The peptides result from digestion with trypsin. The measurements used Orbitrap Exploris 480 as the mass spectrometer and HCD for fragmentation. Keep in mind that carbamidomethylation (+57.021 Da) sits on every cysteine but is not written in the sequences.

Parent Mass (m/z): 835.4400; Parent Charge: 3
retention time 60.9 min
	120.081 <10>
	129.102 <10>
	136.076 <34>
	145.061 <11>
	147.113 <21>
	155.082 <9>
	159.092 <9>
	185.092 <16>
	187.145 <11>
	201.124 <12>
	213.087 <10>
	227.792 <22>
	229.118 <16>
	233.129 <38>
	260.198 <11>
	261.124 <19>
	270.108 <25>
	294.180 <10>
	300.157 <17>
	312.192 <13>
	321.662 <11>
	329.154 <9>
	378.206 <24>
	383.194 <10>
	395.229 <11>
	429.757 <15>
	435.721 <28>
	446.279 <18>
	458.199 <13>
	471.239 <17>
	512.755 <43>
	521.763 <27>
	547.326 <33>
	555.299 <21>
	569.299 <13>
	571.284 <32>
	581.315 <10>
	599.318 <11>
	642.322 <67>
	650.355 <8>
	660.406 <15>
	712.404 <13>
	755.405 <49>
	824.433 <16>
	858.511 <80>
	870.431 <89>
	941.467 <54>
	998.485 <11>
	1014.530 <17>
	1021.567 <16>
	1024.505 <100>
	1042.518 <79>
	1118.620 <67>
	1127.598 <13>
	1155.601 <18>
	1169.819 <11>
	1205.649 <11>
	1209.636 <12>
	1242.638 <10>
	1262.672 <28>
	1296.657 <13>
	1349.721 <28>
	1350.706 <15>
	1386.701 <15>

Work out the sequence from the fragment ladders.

With a charge of 3+, the precursor at m/z 835.4400 amounts to 2503.298 Da as a neutral molecule.

The y-ion series, read from the C-terminus, with a start of 19.018 (water plus a proton):
y1 147.113: +128.095 = K
y2 260.198: +113.085 = L/I
y3 446.279: +186.081 = W
y4 547.326: +101.047 = T
y5 660.406: +113.080 = L/I
y7 858.511: +198.105 = a gap that may be P + T (this step gives no order)
y8 1021.567: +163.056 = Y
y9 1118.620: +97.053 = P
y10 1205.649: +87.029 = S
y11 1262.672: +57.023 = G
y12 1349.721: +87.049 = S
Mass difference, last y ion to MH+: 1154.58 = an unread stretch

b series, N-terminal residue first, counted from a proton (1.007):
b ion 329.154: +328.147 = an unread stretch
b ion 458.199: +129.045 = E
b ion 571.284: +113.085 = L/I
b ion 642.322: +71.038 = A
b ion 755.405: +113.083 = L/I
b ion 870.431: +115.026 = D
b ion 941.467: +71.036 = A
b ion 1042.518: +101.051 = T
b ion 1155.601: +113.083 = L/I
b ion 1242.638: +87.037 = S
b ion 1386.701: +144.063 = a gap that may be G + S (this step gives no order)

Partial sequence: [328.147 Da]ELALDATLSGSPY[198.105 Da]LTWLK. Any L could be I.

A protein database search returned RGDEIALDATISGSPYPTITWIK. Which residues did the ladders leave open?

RGD weighs 328.150, for the gap of 328.147.
PT weighs 198.100, for the gap of 198.105.
Total: 2503.296 Da calculated, 2503.298 Da from the precursor.

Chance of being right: 0.99
Fragment assignments: {"129.102": "y(1)-H2O", "136.076": "imm Y", "145.061": "internal-SG", "147.113": "y(1)", "159.092": "imm W", "185.092": "internal-SP", "201.124": "internal-IS", "229.118": "internal-LD", "233.129": "internal-PY-CO", "260.198": "y(2)", "261.124": "internal-PY", "294.180": "internal-PTI-H2O", "300.157": "internal-ALD", "312.192": "internal-PTI", "321.662": "b(6)(2+)", "329.154": "b(3)", "378.206": "b(7)(2+)", "429.757": "y(7)(2+)", "435.721": "b(8)(2+)", "446.279": "y(3)", "458.199": "b(4)", "471.239": "b(9)(2+)", "512.755": "b(10)-H2O(2+)", "521.763": "b(10)(2+)", "547.326": "y(4)", "569.299": "b(11)-H2O(2+)", "571.284": "b(5)", "599.318": "internal-PTITW", "642.322": "b(6)", "660.406": "y(5)", "712.404": "internal-PTITWI", "755.405": "b(7)", "858.511": "y(7)", "870.431": "b(8)", "941.467": "b(9)", "1021.567": "y(8)", "1024.505": "b(10)-H2O", "1042.518": "b(10)", "1118.620": "y(9)", "1155.601": "b(11)", "1205.649": "y(10)", "1242.638": "b(12)", "1262.672": "y(11)", "1349.721": "y(12)", "1386.701": "b(14)"}